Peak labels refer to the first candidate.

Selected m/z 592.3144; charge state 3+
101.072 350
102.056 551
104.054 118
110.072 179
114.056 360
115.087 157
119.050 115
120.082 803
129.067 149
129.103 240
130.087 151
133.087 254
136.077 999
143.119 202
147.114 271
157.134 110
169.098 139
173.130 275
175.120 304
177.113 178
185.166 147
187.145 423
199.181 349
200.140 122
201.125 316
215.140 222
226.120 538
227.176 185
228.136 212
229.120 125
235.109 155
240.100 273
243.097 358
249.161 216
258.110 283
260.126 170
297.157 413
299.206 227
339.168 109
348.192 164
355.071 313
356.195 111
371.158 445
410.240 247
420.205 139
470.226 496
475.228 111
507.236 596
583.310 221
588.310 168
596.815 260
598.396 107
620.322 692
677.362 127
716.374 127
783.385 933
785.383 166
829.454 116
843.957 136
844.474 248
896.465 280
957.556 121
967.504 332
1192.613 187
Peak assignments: 101.072 (immonium Q), 102.056 (immonium E), 104.054 (immonium M), 114.056 (b1), 136.077 (immonium Y), 175.120 (y1), 243.097 (b2), 297.157 (internal-PQA), 348.192 (internal-ALY), 371.158 (b3), 410.240 (internal-LPQA), 420.205 (y3), 470.226 (b4), 507.236 (y4), 583.310 (b5), 596.815 (y10++), 620.322 (y5), 783.385 (y6), 896.465 (y7), 967.504 (y8), 1192.613 (y10)
Ranked matches: {"[Acetyl]-AEQVLPQALYLSNMR": "99%"}
Formula: C78H127N21O24S
Backbone bonds with an ion: 12 of 14
Taxon: Homo sapiens
Residues whose order the peaks leave open: P6-Q7, N13-M14

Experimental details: Species: Homo sapiens. The sample: material: cell line; strain: IOSE397. The protease here was trypsin. How were the ions fragmented? By HCD.